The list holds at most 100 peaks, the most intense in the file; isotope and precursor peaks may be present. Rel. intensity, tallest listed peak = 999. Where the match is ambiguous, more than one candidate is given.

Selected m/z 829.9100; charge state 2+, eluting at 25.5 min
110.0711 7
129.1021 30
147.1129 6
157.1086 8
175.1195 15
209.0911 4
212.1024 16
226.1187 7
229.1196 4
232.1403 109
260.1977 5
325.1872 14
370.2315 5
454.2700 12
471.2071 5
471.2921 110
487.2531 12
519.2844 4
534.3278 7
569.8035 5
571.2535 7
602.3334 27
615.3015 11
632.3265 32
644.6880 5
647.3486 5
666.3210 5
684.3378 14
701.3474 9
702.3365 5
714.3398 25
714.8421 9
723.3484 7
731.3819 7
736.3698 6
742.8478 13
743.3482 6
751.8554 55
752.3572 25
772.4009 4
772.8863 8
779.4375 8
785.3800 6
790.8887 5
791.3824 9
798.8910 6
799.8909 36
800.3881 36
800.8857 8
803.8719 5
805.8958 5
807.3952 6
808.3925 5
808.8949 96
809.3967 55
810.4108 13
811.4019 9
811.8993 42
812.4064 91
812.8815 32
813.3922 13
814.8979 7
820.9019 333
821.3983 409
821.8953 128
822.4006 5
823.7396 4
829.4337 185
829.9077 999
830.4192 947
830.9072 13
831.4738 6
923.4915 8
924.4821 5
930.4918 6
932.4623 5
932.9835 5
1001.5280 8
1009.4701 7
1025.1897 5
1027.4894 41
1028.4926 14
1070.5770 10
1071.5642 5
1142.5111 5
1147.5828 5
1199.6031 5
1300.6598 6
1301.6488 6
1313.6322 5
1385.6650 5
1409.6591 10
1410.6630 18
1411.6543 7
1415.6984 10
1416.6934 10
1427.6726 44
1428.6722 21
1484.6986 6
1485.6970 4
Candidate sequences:
  RGRFDSMVYSLDGR	99%
Calculated mass: 1657.7995 Da; Error: +3.6 ppm; Intensity explained: 53%; Bonds covered: 7 of 13; Protein match: NAD kinase (nadK, B2UQM1); Residues: 231-244; Protein's organism: Akkermansia muciniphila; Residues whose order the peaks leave open: S6-D12
Fragment assignments:
829.9077: p++
821.3983: p-NH3++
820.9019: p-H2O++
821.8953: p-NH3++ isotope
232.1403: y2
751.8554: y13++
1427.6726: b12
1027.4894: y9
632.3265: b5
752.3572: y13++ isotope
714.3398: b12++
1428.6722: b12 isotope
175.1195: y1
1028.4926: y9 isotope
742.8478: b13++
615.3015: b5-NH3
1409.6591: b12-H2O
701.3474: b6-H2O
714.8421: b12++ isotope
157.1086: y1-H2O
723.3484: y12++
1009.4701: y9-H2O
1484.6986: b13
743.3482: b13++ isotope
822.4006: p-NH3++ 2nd isotope
370.2315: b3
1142.5111: y10
702.3365: b6-NH3
1485.6970: b13 isotope
229.1196: int(LD)

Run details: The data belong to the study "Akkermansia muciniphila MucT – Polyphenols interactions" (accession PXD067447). This sample is of Akkermansia muciniphila ATCC BAA-835 origin. Recorded for this sample: strain: MucT (ATCC BAA-835); material: cells; medium: basal medium; treatment: vehicle control; time: 21 h. Protease used: trypsin. Fragmentation was carried out by HCD, with Orbitrap Exploris 480 as the instrument.